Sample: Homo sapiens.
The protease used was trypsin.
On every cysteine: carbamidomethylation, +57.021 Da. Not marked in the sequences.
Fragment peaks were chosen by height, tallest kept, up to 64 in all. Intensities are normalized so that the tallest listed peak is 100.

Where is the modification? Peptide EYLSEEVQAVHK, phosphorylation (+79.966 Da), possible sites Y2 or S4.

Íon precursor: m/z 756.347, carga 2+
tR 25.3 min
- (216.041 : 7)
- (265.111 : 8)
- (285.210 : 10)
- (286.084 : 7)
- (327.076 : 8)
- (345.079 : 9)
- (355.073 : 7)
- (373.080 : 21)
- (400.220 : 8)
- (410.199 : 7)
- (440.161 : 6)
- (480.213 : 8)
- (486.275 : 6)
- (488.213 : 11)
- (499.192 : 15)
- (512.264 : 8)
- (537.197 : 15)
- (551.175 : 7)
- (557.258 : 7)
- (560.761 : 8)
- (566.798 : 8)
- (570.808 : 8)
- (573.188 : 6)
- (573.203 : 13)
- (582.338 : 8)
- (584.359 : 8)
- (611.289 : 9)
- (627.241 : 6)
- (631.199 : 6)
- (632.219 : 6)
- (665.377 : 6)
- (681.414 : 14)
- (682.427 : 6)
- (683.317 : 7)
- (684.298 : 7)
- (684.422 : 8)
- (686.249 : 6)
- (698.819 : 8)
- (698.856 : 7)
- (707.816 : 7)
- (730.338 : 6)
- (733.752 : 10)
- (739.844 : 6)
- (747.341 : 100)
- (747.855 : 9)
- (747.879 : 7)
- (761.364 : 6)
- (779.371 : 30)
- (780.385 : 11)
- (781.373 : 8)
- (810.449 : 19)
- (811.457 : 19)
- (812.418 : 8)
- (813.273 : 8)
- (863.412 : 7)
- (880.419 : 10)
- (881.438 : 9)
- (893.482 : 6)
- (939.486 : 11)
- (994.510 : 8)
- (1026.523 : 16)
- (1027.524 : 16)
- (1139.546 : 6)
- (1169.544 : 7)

Modification site Y2, peptide EY[Phospho]LSEEVQAVHK. There is a fit between b2 at 373.080 and y9 at 1026.523 and Y2, and none between b2 at 373.080 and y9 at 1026.523 and S4.

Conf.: confident
Fragment annotation: imm Y(ph) = 216.041 | b2-H2O = 355.073 | b2 = 373.080 | b4 = 573.203 | y5 = 582.338 | y6 = 681.414 | y11-NH3(2+) = 683.317 | parent-H2O(2+) = 747.341 | y7 = 810.449 | y7 isotope = 811.457 | b6-H2O = 813.273 | y8 = 939.486 | y9 = 1026.523 | y9 isotope = 1027.524